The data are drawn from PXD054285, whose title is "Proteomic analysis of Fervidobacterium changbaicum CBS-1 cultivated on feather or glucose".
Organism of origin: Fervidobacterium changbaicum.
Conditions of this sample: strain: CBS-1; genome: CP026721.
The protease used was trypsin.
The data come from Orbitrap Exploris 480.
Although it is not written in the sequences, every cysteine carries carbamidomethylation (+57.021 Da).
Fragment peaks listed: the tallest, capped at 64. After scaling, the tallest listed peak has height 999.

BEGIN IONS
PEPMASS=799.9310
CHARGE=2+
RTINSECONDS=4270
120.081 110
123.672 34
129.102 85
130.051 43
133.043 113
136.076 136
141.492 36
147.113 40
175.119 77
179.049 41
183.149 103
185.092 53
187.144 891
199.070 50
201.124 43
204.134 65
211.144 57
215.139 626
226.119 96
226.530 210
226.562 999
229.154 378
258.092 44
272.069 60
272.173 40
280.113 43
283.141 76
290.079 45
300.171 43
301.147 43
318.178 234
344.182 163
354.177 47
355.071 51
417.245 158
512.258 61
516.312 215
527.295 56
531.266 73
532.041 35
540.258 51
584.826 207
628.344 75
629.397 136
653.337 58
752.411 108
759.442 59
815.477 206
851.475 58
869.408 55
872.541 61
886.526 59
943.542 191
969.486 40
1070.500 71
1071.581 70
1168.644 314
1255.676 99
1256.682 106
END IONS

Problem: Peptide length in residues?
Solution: Peptide length = 15 residues.

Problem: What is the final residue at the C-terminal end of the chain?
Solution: The residue is lysine (K).

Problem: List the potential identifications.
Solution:
1. TLESPQGAWIVVNGK [99%]

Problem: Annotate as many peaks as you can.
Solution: 147.113 y1, 204.134 y2, 318.178 y3, 417.245 y4, 516.312 y5, 629.397 y6, 815.477 y7, 886.526 y8, 943.542 y9, 1071.581 y10, 1168.644 y11, 584.826 y11^2, 1255.676 y12, 628.344 y12^2, 215.139 b2, 344.182 b3, 129.102 y1-H2O, 301.147 y3-NH3, 187.144 a2, 185.092 int. SP, 226.119 int. PQ, 283.141 int. PQG, 300.171 int. WI, 354.177 int. PQGA, 540.258 int. PQGAW, 653.337 int. PQGAWI, 1256.682 y12 13C